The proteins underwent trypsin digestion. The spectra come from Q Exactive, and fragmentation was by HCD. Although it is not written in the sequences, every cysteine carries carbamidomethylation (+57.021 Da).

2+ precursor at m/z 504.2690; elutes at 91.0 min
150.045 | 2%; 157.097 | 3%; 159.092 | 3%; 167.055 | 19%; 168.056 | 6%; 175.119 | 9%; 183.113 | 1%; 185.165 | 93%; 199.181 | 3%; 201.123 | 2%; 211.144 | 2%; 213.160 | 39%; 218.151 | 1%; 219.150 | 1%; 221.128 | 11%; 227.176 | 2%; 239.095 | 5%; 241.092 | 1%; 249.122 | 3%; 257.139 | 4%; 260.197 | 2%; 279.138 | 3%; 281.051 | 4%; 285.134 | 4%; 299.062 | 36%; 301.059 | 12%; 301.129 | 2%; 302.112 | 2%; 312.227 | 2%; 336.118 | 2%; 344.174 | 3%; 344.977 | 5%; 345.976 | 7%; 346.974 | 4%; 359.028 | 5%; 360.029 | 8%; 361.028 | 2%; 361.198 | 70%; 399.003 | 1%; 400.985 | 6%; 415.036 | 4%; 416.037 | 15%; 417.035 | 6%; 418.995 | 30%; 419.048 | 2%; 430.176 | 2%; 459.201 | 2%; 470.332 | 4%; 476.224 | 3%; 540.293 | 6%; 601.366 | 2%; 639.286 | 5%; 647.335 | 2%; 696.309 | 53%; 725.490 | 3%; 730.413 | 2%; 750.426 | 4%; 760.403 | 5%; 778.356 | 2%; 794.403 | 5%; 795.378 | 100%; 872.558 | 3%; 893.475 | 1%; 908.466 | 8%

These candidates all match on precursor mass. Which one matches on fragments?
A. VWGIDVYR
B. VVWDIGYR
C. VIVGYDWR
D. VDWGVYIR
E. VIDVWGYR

Pick C, VIVGYDWR.

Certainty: almost certain
Annotation: 795.38 is y6; 185.17 is a2; 361.20 is y2; 696.31 is y5; 213.16 is b2; 175.12 is y1; 908.47 is y7; 639.29 is y4; 159.09 is W immonium; 344.17 is y2-NH3; 157.10 is internal VG; 476.22 is y3; 778.36 is y6-NH3; 336.12 is internal GYD; 459.20 is y3-NH3; 302.11 is internal DW; 647.34 is b6; 312.23 is b3